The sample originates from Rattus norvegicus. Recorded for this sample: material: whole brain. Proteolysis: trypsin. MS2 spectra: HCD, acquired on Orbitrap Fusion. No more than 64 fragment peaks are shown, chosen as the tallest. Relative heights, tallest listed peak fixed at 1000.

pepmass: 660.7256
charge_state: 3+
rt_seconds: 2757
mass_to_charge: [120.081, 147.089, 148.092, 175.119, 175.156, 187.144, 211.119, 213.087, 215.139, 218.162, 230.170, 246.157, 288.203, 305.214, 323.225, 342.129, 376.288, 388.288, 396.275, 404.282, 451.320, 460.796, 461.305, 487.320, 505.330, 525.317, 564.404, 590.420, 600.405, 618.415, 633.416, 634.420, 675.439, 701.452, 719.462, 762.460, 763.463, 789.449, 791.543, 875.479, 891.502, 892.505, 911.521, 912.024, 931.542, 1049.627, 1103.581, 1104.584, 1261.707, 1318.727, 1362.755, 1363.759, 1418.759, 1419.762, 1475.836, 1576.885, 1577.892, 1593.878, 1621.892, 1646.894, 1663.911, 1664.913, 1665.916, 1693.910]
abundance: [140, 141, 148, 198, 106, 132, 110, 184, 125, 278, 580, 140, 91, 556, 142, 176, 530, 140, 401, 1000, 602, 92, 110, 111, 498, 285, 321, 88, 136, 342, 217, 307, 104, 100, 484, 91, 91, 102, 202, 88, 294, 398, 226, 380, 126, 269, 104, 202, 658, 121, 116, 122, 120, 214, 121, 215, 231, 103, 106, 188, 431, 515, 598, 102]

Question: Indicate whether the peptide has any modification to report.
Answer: Yes, modified as follows: a TMTpro tag on the N-terminus and a TMTpro tag on K12.

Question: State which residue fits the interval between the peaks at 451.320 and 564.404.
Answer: The observed gap, 113.084, agrees with the residue mass of leucine or isoleucine (L/I), 113.084.

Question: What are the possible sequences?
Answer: (tmtpro)-VTLTPDEEARLK(tmtpro)
How sure: firm

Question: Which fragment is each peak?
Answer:
  187.144 internal TL-CO
  213.087 internal PD
  215.139 internal TL
  305.214 whole tag
  342.129 internal PDE
  376.288 a1
  396.275 y4(2+)
  404.282 b1
  451.320 y1
  460.796 y5(2+)
  487.320 b2-H2O
  505.330 b2
  525.317 y6(2+)
  564.404 y2
  590.420 a3
  600.405 b3-H2O
  618.415 b3
  701.452 b4-H2O
  719.462 b4
  791.543 y4
  931.542 b6
  1049.627 y6
  1261.707 y8
  1362.755 y9
  1363.759 y9 M+1
  1475.836 y10
  1576.885 y11
  1577.892 y11 M+1

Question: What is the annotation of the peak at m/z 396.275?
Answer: At m/z 396.275 the ion is y4(2+), which denotes the last 4 residues (ARLK), charge 2+.

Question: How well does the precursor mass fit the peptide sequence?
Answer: From the calculated m/z, 660.7256, an error of +0.1 ppm follows.